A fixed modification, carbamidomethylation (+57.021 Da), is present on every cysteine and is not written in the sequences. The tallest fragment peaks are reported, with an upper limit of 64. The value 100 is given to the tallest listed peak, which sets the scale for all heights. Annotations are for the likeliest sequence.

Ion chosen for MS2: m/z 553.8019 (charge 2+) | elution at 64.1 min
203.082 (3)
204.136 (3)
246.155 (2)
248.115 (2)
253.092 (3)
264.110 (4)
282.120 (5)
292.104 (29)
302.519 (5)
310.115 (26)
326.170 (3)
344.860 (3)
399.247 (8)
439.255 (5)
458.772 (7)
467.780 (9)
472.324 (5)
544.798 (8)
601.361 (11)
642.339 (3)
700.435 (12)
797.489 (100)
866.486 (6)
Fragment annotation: 246.155 (y2 +AR), 472.324 (y4 +LL), 601.361 (y5 +E), 700.435 (y6 +V), 797.489 (y7 +P), 399.247 (y7++), 467.780 (y8++ +H), 310.115 (b3 +GDH), 458.772 (y8-H2O++), 292.104 (b3-H2O), 282.120 (a3), 544.798 (parent-H2O++), 253.092 (int(DH)), 326.170 (int(PVE)), 439.255 (int(PVEL))
Peptide candidates: {"GDHPVELLAR": "near certain, 99%"}
Precursor error: +1.1 ppm; Intensity explained: 89%; Source protein: SPARC (SPARC, P09486); Position in protein: 209-218; Taxon: Homo sapiens; Termini: one end was not made by the enzyme

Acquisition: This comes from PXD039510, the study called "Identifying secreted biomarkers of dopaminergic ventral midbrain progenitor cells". The sample was sourced from Homo sapiens. Recorded for this sample: method: label-free LC-MS/MS, Q Exactive HF-X. Protease: trypsin. The technique used to fragment the peptides was HCD.